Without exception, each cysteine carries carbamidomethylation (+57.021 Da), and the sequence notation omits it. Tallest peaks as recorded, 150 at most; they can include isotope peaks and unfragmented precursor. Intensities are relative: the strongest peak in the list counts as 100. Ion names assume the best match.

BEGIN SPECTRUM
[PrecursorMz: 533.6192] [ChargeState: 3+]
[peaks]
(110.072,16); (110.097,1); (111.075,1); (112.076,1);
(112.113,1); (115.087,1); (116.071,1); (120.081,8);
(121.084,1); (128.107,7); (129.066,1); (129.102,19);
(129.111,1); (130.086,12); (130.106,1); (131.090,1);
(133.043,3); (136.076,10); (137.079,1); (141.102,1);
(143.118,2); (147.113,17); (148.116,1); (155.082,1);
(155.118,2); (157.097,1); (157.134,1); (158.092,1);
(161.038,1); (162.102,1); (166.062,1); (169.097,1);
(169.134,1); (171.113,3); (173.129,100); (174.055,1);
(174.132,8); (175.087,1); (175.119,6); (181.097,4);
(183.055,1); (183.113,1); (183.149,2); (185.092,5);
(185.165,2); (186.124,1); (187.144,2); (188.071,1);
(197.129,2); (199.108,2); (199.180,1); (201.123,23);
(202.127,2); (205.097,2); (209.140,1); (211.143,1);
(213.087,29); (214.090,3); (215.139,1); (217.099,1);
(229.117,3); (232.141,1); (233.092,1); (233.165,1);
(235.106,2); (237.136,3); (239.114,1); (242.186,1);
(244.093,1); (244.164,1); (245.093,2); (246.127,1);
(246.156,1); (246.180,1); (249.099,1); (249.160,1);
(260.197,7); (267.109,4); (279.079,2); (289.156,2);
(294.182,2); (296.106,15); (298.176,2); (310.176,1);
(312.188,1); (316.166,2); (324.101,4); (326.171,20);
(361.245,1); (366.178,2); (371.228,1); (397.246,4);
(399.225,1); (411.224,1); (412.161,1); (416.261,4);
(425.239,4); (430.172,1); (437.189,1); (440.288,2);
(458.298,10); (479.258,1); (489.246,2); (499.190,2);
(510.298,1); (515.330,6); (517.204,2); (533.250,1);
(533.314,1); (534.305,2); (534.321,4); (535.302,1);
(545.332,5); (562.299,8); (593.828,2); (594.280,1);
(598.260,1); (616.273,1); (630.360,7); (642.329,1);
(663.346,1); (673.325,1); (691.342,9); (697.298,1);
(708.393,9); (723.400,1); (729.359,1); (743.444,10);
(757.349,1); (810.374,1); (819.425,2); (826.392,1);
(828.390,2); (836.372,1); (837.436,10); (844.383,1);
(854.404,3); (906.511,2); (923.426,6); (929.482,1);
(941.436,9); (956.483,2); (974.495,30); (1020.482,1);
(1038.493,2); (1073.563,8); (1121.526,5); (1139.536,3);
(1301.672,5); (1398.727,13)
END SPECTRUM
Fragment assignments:
110.072  imm(H)
111.075  imm(H) iso1
129.102  y1-H2O
130.086  y1-NH3
130.106  y1-H2O iso1
131.090  y1-NH3 iso1
136.076  imm(Y)
137.079  imm(Y) iso1
147.113  y1
148.116  y1 iso1
157.097  int(SP-CO)
169.134  int(VP-CO)
171.113  int(PT-CO)
173.129  a2
174.132  a2 iso1
181.097  int(PT-H2O)
183.113  b2-H2O
185.092  int(SP)
187.144  int(TL-CO)
197.129  int(VP)
199.108  int(PT)
201.123  b2
202.127  b2 iso1
209.140  int(VH-CO)
213.087  int(PD)
214.090  int(PD) iso1
215.139  int(TL)
229.117  int(DI)
237.136  int(VH)
239.114  int(HE-CO)
242.186  y2-H2O
249.099  int(HE-H2O)
260.197  y2
267.109  int(HE)
298.176  b3
326.171  int(PDI)
361.245  y3
366.178  int(VHE)
399.225  int(SPTL)
412.161  int(HEY-H2O)
425.239  int(VPDI)
430.172  int(HEY)
440.288  y4-H2O
458.298  y4
479.258  int(IVHE)
517.204  int(HEYS)
545.332  y5
562.299  int(PDIVH)
593.828  y10 2+
691.342  int(PDIVHE)
708.393  y6
819.425  y7-H2O
837.436  y7
956.483  y8-H2O
974.495  y8
1073.563  y9
1301.672  y11
1398.727  y12
Proposed peptide: TVPDIVHEYSPTLK (99%)
PTMs: none
Elemental formula: C73H115N17O23
Calculated monoisotopic mass: 1597.8352 Da
Precursor error: +0.4 ppm
Explained intensity: 70%
Backbone bonds with an ion: 12 of 13
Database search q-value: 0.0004

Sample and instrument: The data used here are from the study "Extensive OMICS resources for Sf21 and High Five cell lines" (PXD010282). The study's record names Spodoptera frugiperda and Trichoplusia ni. Conditions of this sample: strain: Sf21; material: cells; extract: tryptic peptides, high pH reversed-phase prefractionated; method: MaxQuant Andromeda peak list, HCD FTMS. For digestion, trypsin was used. Fragment m/z values are singly charged equivalents where a charge could be assigned, and as recorded otherwise.